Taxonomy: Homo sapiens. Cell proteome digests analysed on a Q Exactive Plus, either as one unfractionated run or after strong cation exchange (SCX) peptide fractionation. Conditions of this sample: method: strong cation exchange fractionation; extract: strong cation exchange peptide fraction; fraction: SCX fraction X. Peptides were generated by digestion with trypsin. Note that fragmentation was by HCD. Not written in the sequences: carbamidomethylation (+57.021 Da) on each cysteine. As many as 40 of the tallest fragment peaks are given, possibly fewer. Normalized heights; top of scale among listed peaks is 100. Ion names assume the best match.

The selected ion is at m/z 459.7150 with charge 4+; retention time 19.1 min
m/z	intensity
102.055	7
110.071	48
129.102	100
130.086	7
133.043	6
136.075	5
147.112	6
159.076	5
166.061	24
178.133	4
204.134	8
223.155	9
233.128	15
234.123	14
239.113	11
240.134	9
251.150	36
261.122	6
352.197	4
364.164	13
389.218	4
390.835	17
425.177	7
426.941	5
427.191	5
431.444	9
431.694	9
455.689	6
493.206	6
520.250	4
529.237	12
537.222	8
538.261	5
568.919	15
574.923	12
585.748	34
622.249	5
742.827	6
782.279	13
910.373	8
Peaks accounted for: nothing assigned
Rank 1: unassigned